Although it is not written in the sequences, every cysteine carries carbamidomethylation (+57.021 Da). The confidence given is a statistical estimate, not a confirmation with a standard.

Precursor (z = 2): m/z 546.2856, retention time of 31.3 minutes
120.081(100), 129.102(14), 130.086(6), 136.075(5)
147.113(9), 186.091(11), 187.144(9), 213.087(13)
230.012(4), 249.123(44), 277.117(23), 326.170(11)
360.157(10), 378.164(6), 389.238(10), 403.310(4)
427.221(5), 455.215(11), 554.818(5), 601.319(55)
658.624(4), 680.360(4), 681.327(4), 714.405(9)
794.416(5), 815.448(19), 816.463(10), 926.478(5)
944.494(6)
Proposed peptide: FETLPDLEK
Confidence in the match: 0.99
Chemical formula: C50H78N10O17
Monoisotopic mass: 1090.5546 Da
Bond coverage: 6 of 8
Identified fragments: 120.081 = imm(F), 129.102 = y1-H2O, 130.086 = y1-NH3, 147.113 = y1, 213.087 = int PD, 249.123 = a2, 277.117 = b2, 326.170 = int LPD, 360.157 = b3-H2O, 378.164 = b3, 389.238 = y3, 427.221 = int TLPD, 455.215 = int PDLE, 601.319 = y5, 714.405 = y6, 815.448 = y7, 926.478 = y8-H2O, 944.494 = y8

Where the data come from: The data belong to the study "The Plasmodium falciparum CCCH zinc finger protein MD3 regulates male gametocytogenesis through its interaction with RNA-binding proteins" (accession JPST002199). Experimental condition: organism: Plasmodium falciparum. Digestion was done with trypsin. Note that fragmentation was by HCD.